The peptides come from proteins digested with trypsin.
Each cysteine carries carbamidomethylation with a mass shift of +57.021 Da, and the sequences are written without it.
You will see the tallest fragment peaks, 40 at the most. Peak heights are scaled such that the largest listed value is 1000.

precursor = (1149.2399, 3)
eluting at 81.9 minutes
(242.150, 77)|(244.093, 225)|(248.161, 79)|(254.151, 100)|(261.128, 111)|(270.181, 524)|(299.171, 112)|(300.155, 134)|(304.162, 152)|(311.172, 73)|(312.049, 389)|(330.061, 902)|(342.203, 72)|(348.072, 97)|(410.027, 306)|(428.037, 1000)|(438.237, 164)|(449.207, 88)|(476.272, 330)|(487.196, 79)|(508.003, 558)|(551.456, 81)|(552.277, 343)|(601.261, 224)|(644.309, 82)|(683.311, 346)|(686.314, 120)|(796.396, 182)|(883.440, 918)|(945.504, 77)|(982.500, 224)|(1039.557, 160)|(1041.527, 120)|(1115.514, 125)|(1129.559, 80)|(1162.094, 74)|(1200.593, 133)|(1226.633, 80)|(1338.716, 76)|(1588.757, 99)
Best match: GVIIQSGNDASIAIADYVAGSQDAFVSLMNGYAK
Assignment confidence: highly likely, 90%
Mods: none
Molecular formula: C151H237N39O51S
Calculated monoisotopic mass: 3444.6871 Da
Intensity explained: 35%
Cleavages seen: 10 of 33
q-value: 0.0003
Order not fixed by the main ion series: G1-I3, I4-A13, I14-D23, G31-K34
Labelled peaks:
m/z 270.181: b3
m/z 300.155: int(IAD)
m/z 438.237: y4
m/z 552.277: y5
m/z 683.311: y6
m/z 796.396: y7
m/z 883.440: y8
m/z 982.500: y9
m/z 1129.559: y10
m/z 1200.593: y11
m/z 1226.633: b13
m/z 1588.757: y31^2